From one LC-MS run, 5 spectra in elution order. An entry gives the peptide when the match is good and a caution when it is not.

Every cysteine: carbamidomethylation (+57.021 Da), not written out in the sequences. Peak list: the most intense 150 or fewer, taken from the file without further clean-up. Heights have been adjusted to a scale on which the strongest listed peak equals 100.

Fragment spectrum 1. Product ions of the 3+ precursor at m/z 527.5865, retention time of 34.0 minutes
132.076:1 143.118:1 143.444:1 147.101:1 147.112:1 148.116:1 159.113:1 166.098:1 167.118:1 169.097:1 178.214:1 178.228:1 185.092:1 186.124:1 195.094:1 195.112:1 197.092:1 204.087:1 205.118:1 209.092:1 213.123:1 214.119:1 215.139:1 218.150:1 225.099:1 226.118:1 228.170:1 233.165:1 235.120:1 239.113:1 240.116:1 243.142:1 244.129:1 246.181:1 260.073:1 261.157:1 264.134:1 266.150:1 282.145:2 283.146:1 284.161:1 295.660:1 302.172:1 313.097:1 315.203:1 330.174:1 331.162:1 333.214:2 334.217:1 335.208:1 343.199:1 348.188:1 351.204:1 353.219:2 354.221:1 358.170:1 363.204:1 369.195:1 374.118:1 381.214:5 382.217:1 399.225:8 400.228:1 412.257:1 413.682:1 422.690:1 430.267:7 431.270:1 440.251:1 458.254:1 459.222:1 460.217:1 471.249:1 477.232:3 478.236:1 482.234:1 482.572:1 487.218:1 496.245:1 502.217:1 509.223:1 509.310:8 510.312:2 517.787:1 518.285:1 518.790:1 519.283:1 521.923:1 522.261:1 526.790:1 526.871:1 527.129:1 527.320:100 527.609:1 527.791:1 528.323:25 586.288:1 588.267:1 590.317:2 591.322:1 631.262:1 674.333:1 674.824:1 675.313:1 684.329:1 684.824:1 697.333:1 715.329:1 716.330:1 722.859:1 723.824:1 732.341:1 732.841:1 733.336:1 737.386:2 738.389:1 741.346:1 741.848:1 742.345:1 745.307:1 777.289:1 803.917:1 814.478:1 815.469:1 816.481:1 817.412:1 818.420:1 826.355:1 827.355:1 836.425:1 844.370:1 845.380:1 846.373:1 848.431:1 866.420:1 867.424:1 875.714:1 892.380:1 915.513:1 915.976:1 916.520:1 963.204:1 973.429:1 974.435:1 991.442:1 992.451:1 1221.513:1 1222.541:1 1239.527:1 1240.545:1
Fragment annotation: none
Proposed peptide: unidentified
Measured neutral mass: 1579.738 Da

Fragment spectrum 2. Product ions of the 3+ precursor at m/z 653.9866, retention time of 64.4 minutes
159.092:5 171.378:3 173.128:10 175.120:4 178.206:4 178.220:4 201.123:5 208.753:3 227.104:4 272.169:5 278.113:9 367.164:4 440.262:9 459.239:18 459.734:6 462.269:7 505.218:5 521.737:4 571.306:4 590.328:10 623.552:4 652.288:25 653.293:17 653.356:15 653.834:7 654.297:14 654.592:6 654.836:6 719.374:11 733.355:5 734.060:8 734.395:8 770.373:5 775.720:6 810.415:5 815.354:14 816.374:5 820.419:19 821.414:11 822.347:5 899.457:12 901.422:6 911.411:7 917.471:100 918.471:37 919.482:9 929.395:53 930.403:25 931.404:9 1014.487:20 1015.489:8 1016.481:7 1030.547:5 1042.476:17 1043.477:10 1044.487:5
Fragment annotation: 173.13 int. SL-CO, 175.12 y1, 201.12 int. SL, 278.11 int. YN, 459.24 y8++, 462.27 y4, 505.22 b4, 521.74 b8++, 590.33 y5, 652.29 b5, 653.29 b5 iso1, 654.30 b5 iso2, 719.37 y6, 815.35 b6, 820.42 y7, 899.46 y8-H2O, 917.47 y8, 918.47 y8 iso1, 919.48 y8 iso2, 929.40 b7, 930.40 b7 iso1, 931.40 b7 iso2, 1014.49 a8, 1015.49 a8 iso1, 1030.55 y9, 1042.48 b8, 1043.48 b8 iso1, 1044.49 b8 iso2
Proposed peptide: RCSTFYNLPTEQSSLR at M+1
Assignment confidence: 99%
Matched intensity: 74%
Taxon: Macaca mulatta
Measured neutral mass: 1958.938 Da (M+1 peak)

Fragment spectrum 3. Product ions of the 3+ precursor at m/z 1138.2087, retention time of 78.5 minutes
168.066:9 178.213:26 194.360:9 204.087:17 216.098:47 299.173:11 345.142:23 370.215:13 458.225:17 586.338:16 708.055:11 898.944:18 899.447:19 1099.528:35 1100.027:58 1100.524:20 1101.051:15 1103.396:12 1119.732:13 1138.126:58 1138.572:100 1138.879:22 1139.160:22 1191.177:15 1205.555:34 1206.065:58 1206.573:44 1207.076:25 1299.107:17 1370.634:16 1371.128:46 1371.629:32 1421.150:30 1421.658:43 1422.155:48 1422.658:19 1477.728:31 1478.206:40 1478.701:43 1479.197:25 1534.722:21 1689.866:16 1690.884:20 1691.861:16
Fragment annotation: 216.10 b2, 345.14 b3, 458.23 b4, 898.94 y15++, 899.45 y15++ iso1, 1099.53 b10, 1100.52 b10 iso1, 1205.56 y20++, 1206.07 y20++ iso1, 1206.57 y20++ iso2, 1207.08 y20++ iso3, 1370.63 y23++, 1371.13 y23++ iso1, 1371.63 y23++ iso2, 1421.15 y24++, 1421.66 y24++ iso1, 1422.16 y24++ iso2, 1422.66 y24++ iso3
Proposed peptide: NTEILTGSWPDHTYPEGTEAIYKCRPGYR at M+1
Assignment confidence: 90%
Matched intensity: 47%
Measured neutral mass: 3411.604 Da (M+1 peak)

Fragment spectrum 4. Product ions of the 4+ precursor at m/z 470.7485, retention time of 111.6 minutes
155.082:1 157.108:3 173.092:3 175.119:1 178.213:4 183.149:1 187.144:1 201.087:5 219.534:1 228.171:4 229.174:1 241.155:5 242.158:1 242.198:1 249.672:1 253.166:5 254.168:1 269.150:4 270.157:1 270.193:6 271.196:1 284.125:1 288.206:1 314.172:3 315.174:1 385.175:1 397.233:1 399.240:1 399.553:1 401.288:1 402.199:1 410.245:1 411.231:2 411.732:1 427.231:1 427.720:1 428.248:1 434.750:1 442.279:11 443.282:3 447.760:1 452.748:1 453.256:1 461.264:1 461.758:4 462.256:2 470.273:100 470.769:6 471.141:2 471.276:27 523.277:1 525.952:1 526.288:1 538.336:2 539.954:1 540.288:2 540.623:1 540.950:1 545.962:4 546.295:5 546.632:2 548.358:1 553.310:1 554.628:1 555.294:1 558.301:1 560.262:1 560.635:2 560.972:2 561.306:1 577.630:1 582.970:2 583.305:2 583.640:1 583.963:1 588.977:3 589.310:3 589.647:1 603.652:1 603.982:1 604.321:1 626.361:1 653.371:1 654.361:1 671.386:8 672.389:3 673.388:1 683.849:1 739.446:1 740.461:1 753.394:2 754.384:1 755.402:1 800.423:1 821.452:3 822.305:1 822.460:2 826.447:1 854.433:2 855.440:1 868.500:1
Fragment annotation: none
Proposed peptide: no confident match
Measured neutral mass: 1878.965 Da

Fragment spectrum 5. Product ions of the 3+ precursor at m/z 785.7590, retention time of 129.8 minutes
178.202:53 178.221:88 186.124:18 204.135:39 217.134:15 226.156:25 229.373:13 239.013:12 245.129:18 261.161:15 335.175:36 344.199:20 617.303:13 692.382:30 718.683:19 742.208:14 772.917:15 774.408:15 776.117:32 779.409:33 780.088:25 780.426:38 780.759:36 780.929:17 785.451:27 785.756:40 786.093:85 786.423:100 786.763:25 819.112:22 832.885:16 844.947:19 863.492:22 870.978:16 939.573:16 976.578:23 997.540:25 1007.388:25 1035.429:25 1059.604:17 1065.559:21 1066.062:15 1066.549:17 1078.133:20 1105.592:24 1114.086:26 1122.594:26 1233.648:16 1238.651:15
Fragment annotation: 186.12 y2-H2O, 204.14 y2, 226.16 b2, 335.18 y3, 344.20 int. PFV, 692.38 y6, 779.41 y7, 780.09 precursor-NH3+++, 780.43 precursor-NH3+++ iso1, 780.76 precursor-NH3+++ iso2, 785.76 precursor+++, 786.09 precursor+++ iso1, 786.42 precursor+++ iso2, 786.76 precursor+++ iso3, 863.49 b7, 976.58 b8, 1065.56 y18++, 1066.06 y18++ iso1, 1105.59 b9, 1114.09 y19++, 1122.59 y10, 1233.65 b10
Proposed peptide: KPFVFLMIEQNTKSPLFMGK
Assignment confidence: 99%
Matched intensity: 55%
Measured neutral mass: 2354.255 Da

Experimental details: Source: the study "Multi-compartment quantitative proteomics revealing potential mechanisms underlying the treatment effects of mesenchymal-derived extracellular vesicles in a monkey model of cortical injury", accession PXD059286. Taxon: Macaca mulatta. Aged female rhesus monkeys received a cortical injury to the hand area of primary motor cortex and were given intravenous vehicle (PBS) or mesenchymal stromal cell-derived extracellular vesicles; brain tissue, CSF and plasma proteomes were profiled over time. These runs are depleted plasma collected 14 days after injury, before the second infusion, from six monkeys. Experimental condition: material: depleted plasma; health: cortical injury of primary motor cortex; time: 14 days after injury (before second infusion). Proteins were cut into peptides with trypsin. Note that the data were acquired on Orbitrap Fusion Lumos with HCD fragmentation.